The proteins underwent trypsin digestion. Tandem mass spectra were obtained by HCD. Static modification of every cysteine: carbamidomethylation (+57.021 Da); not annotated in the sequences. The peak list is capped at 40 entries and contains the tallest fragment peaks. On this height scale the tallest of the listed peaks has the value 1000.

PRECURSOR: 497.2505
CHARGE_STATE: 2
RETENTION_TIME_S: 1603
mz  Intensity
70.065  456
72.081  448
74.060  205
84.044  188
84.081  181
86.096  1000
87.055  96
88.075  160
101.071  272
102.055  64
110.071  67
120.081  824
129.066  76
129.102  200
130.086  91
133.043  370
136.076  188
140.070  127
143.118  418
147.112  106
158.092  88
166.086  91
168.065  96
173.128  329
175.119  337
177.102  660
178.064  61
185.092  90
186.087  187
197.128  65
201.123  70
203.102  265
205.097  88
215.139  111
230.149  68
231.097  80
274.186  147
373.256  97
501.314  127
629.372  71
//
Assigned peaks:
175.119	y1
274.186	y2
373.256	y3
501.314	y4
629.372	y5
205.097	b2
158.092	y1-17
177.102	a2
72.081	Imm-V
84.044	Imm-Q-17
101.071	Imm-Q
120.081	Imm-F
133.043	Imm-C(cam)
Candidates, best first: {"GFCQQVVR": "highly likely"}
Modifications: only the fixed ones | Elemental formula: C42H68N14O12S | Monoisotopic mass: 992.4862 Da | Neutral mass: 992.486 Da | Termini: one end was not made by the enzyme